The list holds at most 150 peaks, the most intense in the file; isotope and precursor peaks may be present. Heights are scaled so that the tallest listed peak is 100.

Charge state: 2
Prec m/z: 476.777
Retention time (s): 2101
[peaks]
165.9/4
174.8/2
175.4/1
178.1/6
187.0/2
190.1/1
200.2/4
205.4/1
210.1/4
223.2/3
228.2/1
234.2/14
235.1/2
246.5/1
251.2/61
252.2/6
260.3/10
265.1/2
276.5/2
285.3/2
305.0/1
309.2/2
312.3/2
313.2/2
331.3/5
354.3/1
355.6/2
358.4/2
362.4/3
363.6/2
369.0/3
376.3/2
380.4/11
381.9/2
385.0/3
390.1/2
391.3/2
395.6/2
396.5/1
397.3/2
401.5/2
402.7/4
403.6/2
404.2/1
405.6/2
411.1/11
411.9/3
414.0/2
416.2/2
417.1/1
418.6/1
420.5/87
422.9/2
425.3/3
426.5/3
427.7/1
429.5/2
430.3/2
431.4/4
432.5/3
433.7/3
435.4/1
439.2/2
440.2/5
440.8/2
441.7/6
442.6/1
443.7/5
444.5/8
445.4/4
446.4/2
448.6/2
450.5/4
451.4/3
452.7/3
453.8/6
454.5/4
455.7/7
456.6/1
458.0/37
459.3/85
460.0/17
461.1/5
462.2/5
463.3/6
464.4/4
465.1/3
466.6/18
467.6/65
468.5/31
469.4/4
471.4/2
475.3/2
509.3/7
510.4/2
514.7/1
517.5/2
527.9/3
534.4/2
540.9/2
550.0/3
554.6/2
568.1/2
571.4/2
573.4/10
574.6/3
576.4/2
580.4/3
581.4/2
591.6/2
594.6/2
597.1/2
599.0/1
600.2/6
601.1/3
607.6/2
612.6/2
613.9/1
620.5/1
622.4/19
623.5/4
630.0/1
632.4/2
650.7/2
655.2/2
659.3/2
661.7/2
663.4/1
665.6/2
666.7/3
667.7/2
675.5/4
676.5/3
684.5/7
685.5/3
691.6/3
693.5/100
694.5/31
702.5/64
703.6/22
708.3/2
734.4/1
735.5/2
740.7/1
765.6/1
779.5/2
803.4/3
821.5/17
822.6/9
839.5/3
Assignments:
- y_2+, 260.3
- y_3+, 331.3
- y_4+, 444.5
- y_5+, 573.4
- y_6+, 702.5
- y_7+, 839.5
- y_7++, 420.5
- b_2+, 251.2
- b_3+, 380.4
- b_4+, 509.3
- b_5+, 622.4
- b_6+, 693.5
- b_7+, 821.5
- y_6-H2O+, 684.5
- b_2-NH3+, 234.2
- b_6-H2O+, 675.5
- prec-H2O++, 467.6
- b_4+ M+1, 510.4
- b_5+ M+1, 623.5
- b_6+ M+1, 694.5
- y_6+ M+1, 703.6
Ranked matches: {"LHEELAKL": "99%"}
Chemical formula: C43H73N11O13; Matched intensity: 52%; Backbone bonds with an ion: 7 of 7; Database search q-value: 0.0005; Source protein: ATP-dependent 6-phosphofructokinase (pfk, O15648); Taxon: Trypanosoma brucei; Residues the ladder does not order: none

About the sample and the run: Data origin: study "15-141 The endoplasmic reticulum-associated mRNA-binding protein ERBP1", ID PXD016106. Material from Trypanosoma brucei was analysed. Digestion was done with trypsin. For these measurements the instrument was LTQ Orbitrap and fragmentation was done by CID. Fragment tolerance: 0.5 m/z.